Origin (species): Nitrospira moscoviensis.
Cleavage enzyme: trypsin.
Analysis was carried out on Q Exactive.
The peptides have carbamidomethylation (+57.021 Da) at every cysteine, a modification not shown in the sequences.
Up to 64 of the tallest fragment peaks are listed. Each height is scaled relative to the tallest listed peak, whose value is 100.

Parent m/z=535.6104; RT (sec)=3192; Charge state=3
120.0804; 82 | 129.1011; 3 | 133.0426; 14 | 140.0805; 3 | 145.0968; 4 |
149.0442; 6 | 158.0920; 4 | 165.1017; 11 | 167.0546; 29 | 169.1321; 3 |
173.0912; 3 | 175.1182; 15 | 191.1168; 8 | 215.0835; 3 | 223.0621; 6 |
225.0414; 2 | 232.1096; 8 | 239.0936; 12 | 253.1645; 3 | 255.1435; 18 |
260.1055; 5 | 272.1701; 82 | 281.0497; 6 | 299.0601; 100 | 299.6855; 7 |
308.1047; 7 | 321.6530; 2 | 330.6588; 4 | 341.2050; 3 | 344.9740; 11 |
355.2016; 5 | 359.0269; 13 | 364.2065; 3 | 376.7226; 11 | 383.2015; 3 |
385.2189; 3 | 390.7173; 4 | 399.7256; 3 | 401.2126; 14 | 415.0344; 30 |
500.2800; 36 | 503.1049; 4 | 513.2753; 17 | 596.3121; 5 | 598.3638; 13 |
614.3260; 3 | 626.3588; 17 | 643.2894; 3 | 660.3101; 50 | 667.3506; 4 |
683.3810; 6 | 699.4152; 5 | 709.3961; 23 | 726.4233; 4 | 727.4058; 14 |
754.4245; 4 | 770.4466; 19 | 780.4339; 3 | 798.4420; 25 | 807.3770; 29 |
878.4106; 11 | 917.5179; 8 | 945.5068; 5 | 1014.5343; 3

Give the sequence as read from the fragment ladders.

With a charge of 3+, the precursor at m/z 535.6104 amounts to 1603.809 Da as a neutral molecule.

Take water plus a proton (19.018) as the start and read the y series from the C-terminus:
y1 175.1182: +156.1004 = R
y2 272.1701: +97.0519 = P
y3 401.2126: +129.0425 = E
y4 500.2800: +99.0674 = V
y5 660.3101: +160.0301 = C(+57.02)
y6 807.3770: +147.0669 = F
y7 878.4106: +71.0336 = A
Step from the final y ion to the whole peptide (MH+): 726.41 = unidentified residues

b fragments, read from the N-terminus, starting with one proton (1.007):
b? 385.2189: +384.2116 = unidentified residues
b? 513.2753: +128.0564 = tentatively Q, or A + G, order unknown
b? 626.3588: +113.0835 = L/I
b? 727.4058: +101.0470 = T
b? 798.4420: +71.0362 = A
b? 945.5068: +147.0648 = F

Reading, N- to C-terminus: [384.2116][128.0564]LTAFCVEPR (unresolved stretches are given as masses). Any L could be I.

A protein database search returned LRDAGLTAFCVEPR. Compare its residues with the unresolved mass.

LRD weighs 384.212, for the gap of 384.2116.
AG weighs 128.059, for the gap of 128.0564.
Whole peptide: calculated 1603.814 Da, measured 1603.809.

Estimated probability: 99%
Peak identities:
imm F 120.0804
imm C(cam) 133.0426
internal TA-CO 145.0968
y1-NH3 158.0920
internal TA 173.0912
y1 175.1182
internal CV-CO 232.1096
b2-NH3 253.1645
y2-NH3 255.1435
internal CV 260.1055
y2 272.1701
internal FC 308.1047
y5-H2O++ 321.6530
y5++ 330.6588
b7-H2O++ 355.2016
b7++ 364.2065
y3-H2O 383.2015
b3 385.2189
b8-H2O++ 390.7173
b8++ 399.7256
y3 401.2126
y4 500.2800
b5 513.2753
a6 598.3638
b6 626.3588
y5-NH3 643.2894
y5 660.3101
a7 699.4152
b7-H2O 709.3961
b7 727.4058
a8 770.4466
b8-H2O 780.4339
b8 798.4420
y6 807.3770
y7 878.4106
a9 917.5179
b9 945.5068